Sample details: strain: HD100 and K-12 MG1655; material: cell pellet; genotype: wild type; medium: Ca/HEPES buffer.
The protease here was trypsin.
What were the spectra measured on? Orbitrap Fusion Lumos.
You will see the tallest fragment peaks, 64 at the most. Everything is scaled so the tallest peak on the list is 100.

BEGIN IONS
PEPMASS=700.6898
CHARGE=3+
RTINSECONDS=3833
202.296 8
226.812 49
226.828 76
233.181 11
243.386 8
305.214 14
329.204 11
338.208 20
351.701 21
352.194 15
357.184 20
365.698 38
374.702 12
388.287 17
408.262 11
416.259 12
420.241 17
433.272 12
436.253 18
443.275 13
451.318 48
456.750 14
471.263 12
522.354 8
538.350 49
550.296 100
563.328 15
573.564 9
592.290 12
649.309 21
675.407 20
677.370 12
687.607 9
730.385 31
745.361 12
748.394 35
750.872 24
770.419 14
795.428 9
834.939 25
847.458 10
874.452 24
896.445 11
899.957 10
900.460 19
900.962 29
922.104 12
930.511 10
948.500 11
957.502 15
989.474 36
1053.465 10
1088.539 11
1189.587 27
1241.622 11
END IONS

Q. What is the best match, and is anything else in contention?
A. [TMTpro]-MNPTVTVDNM[Oxidation]NFIQR, 99%

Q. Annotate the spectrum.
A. 305.214: cleaved tag; 408.262: a1+; 416.259: y3+; 436.253: b1+; 550.296: b2+; 563.328: y4+; 677.370: y5+; 730.385: b4-H2O+; 748.394: b4+; 847.458: b5+; 874.452: y7-CH4SO+; 948.500: b6+; 989.474: y8-CH4SO+; 1053.465: y8+; 1088.539: y9-CH4SO+; 1189.587: y10-CH4SO+

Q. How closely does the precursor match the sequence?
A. +0.5 ppm, based on a calculated m/z of 700.6894.

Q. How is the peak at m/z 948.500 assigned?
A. Identity of m/z 948.500: b6+ - the first 6 residues (MNPTVT), charge 1+.

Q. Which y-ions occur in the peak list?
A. y3, y4, y5 and y8.